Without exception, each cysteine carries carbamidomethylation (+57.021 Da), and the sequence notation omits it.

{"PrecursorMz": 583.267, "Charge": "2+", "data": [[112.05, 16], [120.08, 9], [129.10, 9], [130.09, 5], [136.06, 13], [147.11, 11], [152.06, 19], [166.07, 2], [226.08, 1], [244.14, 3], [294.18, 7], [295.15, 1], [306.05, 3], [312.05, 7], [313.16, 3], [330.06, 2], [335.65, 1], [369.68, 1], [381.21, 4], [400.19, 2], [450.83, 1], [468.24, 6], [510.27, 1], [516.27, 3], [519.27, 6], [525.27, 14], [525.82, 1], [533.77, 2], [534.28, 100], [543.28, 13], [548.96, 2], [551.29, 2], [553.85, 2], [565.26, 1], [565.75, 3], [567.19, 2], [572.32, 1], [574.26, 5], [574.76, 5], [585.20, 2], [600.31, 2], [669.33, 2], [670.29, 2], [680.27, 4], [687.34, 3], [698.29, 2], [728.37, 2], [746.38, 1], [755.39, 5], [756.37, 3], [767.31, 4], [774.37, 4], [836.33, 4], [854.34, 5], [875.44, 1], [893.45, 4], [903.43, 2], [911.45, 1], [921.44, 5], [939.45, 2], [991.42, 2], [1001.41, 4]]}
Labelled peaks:
  120.08 Imm-F
  129.10 y(1)-H2O
  130.09 y(1)-NH3
  147.11 y(1)
  244.14 b(2)
  294.18 y(2)
  313.16 b(3)-H3PO4
  381.21 y(3)
  400.19 b(4)-H3PO4
  468.24 y(4)
  534.28 precursor-H3PO4 2+
  567.19 b(5)-H2O
  574.26 precursor-H2O 2+
  574.76 precursor-NH3 2+
  585.20 b(5)
  600.31 b(6)-H3PO4
  670.29 a(6)
  680.27 b(6)-H2O
  687.34 b(7)-H3PO4
  698.29 b(6)
  755.39 y(7)
  767.31 b(7)-H2O
  774.37 b(8)-H3PO4
  854.34 b(8)-H2O
  911.45 y(9)-H3PO4
  921.44 b(9)-H3PO4
  991.42 y(9)-H2O
  1001.41 b(9)-H2O
First choice: RSS(+79.97)SSISSFK [85%] / RS(+79.97)SSSISSFK [10%]
Positional isomers that this scan does not fully resolve.
Modified residues: phosphorylation on S3; Molecular formula: C45H77N14O20P; Calculated mass: 1164.5176 Da; Intensity explained: 61%; Cleavages seen: 7 of 9; Order not fixed by the main ion series: R1-S2

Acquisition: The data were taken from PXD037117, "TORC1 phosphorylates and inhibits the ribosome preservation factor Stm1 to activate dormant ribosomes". Species in the dataset: Saccharomyces cerevisiae and Homo sapiens. Conditions of this sample: extract: phosphopeptides (Fe(III)-IMAC enrichment). Instrument = Orbitrap Fusion Lumos.